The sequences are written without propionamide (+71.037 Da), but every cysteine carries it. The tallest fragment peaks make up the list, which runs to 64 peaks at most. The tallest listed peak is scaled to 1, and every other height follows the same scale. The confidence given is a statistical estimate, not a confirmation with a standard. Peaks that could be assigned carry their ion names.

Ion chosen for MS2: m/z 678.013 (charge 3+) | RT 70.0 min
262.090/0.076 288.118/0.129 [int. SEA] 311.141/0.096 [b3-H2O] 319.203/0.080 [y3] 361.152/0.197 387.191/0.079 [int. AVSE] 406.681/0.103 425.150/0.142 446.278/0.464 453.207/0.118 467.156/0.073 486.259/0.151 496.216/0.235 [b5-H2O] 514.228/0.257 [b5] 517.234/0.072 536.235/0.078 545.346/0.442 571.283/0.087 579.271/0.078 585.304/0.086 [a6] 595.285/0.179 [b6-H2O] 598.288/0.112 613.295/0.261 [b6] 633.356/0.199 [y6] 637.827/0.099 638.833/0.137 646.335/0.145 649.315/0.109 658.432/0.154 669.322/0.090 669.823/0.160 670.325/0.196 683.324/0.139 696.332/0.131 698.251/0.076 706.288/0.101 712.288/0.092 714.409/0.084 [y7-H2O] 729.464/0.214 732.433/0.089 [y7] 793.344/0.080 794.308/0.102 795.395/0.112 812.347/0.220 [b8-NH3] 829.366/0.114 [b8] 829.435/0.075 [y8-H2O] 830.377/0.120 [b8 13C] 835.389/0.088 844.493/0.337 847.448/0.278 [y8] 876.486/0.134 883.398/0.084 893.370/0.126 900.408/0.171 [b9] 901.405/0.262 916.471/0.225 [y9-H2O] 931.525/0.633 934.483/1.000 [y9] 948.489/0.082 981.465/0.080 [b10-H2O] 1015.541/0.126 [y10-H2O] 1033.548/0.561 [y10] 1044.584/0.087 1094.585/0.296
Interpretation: EQANAVSEAVVSS(+27.99)VNTVATK
Confidence: fairly confident, 90%
Modifications: formylation on S13; Calculated mass: 2031.0120 Da; Share of listed intensity explained: 42%; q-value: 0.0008; Species: Homo sapiens; Residues the ladder does not order: E1-A5, S7-E8, N15-V17, A18-K20

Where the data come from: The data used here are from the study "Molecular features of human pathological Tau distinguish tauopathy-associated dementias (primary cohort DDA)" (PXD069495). This one is from Homo sapiens. Sample conditions: material: cerebral cortex; clinical group: chronic traumatic encephalopathy; extract: sarkosyl-insoluble fraction. Protease for the digest: trypsin. Spectra from timsTOF Pro.